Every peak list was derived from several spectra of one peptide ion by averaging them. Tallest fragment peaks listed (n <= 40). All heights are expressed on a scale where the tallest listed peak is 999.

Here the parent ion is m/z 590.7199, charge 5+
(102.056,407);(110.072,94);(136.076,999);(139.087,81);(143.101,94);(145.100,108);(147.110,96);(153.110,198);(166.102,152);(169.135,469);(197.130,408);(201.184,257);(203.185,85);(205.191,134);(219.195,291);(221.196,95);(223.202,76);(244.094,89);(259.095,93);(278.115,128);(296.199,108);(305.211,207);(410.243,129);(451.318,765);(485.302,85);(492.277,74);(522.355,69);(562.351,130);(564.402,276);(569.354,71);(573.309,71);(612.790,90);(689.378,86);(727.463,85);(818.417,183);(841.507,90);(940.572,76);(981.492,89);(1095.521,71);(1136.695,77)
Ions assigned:
* 451.318 = y1
* 564.402 = y2
* 727.463 = y3
* 841.507 = y4
* 940.572 = y5
* 1136.695 = y7
* 689.378 = b4
* 818.417 = b5
* 981.492 = b6
* 1095.521 = b7
* 485.302 = b2-H2O
* 169.135 = internal PV-CO
* 197.130 = internal PV
* 244.094 = internal NE
* 259.095 = internal EE
* 278.115 = internal YN
* 296.199 = internal PVV
* 410.243 = internal PVVN
* 573.309 = internal PVVNY
* 102.056 = Imm-E
* 136.076 = Imm-Y
* 305.211 = cleaved tag
Ranked matches:
1. [iTRAQ8plex]-PTEGEYNEEFSLLPVVNYLK[iTRAQ8plex] | firm
Modifications: an iTRAQ 8-plex tag on the N-terminus and an iTRAQ 8-plex tag on K20 | Chemical formula: C122[13C]14H209N29[15N]2O41 | Monoisotopic mass: 2948.5633 Da | Explained intensity: 69% | Bond coverage: 10 of 19 | Order not shown by the fragments: P1-G4, E8-L13, P14-V15

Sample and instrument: The sample comes from Escherichia coli. Fragmentation technique: HCD.